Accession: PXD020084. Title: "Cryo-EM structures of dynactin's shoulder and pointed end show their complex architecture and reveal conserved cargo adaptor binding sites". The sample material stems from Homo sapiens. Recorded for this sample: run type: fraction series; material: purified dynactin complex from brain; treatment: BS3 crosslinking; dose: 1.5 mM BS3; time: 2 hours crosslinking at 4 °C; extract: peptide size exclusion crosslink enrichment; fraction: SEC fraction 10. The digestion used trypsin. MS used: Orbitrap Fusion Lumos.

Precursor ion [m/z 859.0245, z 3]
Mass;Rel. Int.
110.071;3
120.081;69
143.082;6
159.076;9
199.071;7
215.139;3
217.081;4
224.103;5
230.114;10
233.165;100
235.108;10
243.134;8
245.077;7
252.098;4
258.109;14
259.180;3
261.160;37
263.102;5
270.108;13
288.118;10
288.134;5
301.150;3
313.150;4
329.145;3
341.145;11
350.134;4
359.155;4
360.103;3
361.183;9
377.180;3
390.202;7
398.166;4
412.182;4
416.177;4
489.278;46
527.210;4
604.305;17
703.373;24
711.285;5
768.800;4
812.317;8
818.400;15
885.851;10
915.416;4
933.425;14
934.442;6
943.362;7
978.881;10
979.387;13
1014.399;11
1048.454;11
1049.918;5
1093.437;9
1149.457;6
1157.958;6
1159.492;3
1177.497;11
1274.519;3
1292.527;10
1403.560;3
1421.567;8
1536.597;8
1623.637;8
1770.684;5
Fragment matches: 233.165: a2, 120.081: immonium F, 489.278: y4, 261.160: b2, 703.373: y6, 604.305: y5, 818.400: y7, 258.109: int AAD, 933.425: y8, 979.387: y17 2+ isotope, 270.108: int ESA-H2O, 1177.497: y10, 1048.454: y9, 1014.399: y18 2+, 235.108: int FS, 230.114: int SAA, 1292.527: y11, 885.851: y15 2+, 978.881: y17 2+, 288.118: int ESA, 1093.437: y20 2+, 159.076: int SA, 1421.567: y12, 812.317: y14 2+, 243.134: int LE, 1536.597: y13, 1623.637: y14, 943.362: y16 2+, 199.071: int ES-H2O, 245.077: int DE, 390.202: b3, 1157.958: y21 2+, 143.082: int AA, 1770.684: y15, 1049.918: y19 2+, 263.102: int DF, 711.285: y12 2+, 350.134: int DFS, 915.416: y8-H2O, 217.081: int ES, 768.800: y13 2+, 359.155: int ESAA, 329.145: int AAAD, 1403.560: y12-H2O, 215.139: int LE-CO, 360.103: int DED, 1159.492: y10-H2O, 301.150: int SAAA, 1274.519: y11-H2O
Candidate: FLESAAADFSDEDEDDDVDGREK (confidence 0.99)
Modified residues: none
Elemental formula: C106H155N27O48
Calculated mass: 2574.0518 Da
Backbone bonds with an ion: 18 of 22
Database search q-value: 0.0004
Protein: Striatin (STRN, O43815)
Order not fixed by the main ion series: F1-L2, G20-K23